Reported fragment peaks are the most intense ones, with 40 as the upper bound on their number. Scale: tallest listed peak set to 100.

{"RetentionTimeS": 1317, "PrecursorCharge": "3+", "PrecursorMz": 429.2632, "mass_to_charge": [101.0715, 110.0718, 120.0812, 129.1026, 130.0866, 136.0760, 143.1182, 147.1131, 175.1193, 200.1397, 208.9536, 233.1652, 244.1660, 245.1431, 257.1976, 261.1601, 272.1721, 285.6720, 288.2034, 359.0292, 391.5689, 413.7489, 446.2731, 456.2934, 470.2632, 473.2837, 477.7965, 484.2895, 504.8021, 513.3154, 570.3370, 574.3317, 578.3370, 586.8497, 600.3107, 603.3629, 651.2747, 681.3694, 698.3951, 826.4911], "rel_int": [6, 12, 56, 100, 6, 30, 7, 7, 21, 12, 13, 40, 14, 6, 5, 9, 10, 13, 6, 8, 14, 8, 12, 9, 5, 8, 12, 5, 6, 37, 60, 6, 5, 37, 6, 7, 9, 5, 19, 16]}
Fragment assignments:
101.0715,Imm-Q
120.0812,Imm-F
175.1193,y1
200.1397,internal-AK
233.1652,a2
257.1976,internal-KK
261.1601,b2
285.6720,y5^2
288.2034,y2
391.5689,y10^3
413.7489,y7^2
456.2934,internal-AKKQ
473.2837,y4
477.7965,y8^2
504.8021,y9-NH3^2
513.3154,y9^2
570.3370,y5
578.3370,y10-NH3^2
586.8497,y10^2
681.3694,y6-NH3
698.3951,y6
826.4911,y7
Match: LFAKKQPGQLR (confidence 0.99)
Modifications: none | Monoisotopic mass: 1284.7666 Da | Error: +0.9 ppm | Backbone bonds with an ion: 9 of 10 | Protein: Protein LZIC (LZIC, Q8WZA0) | Protein's organism: Homo sapiens | Neutral mass: 1284.768 Da | Residues whose order the peaks leave open: G8-Q9

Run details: The sample was sourced from Homo sapiens. Recorded for this sample: strain: K562; material: cytoplasmic fraction; extract: total protein; method: nanoLC-MS/MS Q Exactive Plus, data-dependent; fraction: unfractionated. The proteins were cleaved with trypsin. The data were collected using HCD fragmentation.